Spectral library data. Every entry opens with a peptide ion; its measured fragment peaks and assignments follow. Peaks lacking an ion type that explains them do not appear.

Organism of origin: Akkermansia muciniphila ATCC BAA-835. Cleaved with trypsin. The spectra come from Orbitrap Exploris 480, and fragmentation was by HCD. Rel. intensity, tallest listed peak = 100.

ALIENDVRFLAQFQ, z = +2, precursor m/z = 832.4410
(294.145 100) y2+
(1370.744 74) b12+
(147.076 65) y1+
(1242.683 54) b11+
(120.081 49) imm(F)
(1171.647 47) b10+
(185.128 41) b2+
(1366.679 37) y11+
(157.133 31) a2+
(1237.629 28) y10+
(1058.560 25) b9+
(130.050 22) y1-NH3+
(1143.646 21) a10+
(1008.565 21) y8+
(909.500 20) y7+
(911.496 18) b8+
(101.071 17) imm(Q)
(404.192 16) y3-H2O+
(298.212 15) b3+
(1517.799 15) b13+
(1342.740 14) a12+
(200.103 14) internal AQ
(277.118 12) y2-NH3+
(1214.683 11) a11+
(1123.595 11) y9+
(1220.613 10) y10-NH3+
(243.134 10) internal IE
(1479.753 9) y12+
(1349.658 9) y11-NH3+
(529.785 9) b9++
Est. probability: 0.99

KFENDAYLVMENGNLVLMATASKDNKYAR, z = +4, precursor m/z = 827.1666
(981.473 100) b8+
(1048.016 84) y19++
(868.384 80) b7+
(983.507 65) y18++
(1080.538 58) b9+
(1113.562 47) y20++
(136.076 46) imm(Y)
(784.417 41) y14++
(926.497 38) y17++
(734.884 34) y13++
(104.053 31) imm(M)
(705.321 29) b6+
(1039.522 28) y19-NH3++
(1355.679 22) y12+
(1153.602 21) y10+
(840.952 20) y15++
(1224.640 20) y11+
(1105.041 20) y20-NH3++
(1468.771 19) y13+
(1154.583 18) y21-NH3++
(1052.546 15) y9+
(975.004 15) y18-NH3++
(1163.086 15) b21++
(651.361 15) y5+
(766.388 15) y6+
Est. probability: 0.99

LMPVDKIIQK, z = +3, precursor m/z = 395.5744
(470.794 100) y8++
(217.137 86) a2+
(744.460 53) y6+
(129.102 41) y1-H2O+
(147.113 30) y1+
(843.527 28) y7+
(314.199 25) y8+++
(388.255 18) y3+
(130.086 17) y1-NH3+
(440.249 15) internal PVDK
(553.331 14) internal PVDKI
(104.053 13) imm(M)
(422.269 12) y7++
(501.342 11) y4+
(312.155 11) internal PVD
(245.131 10) b2+
(275.172 10) y2+
(629.434 10) y5+
(258.143 9) y2-NH3+
Est. probability: 0.99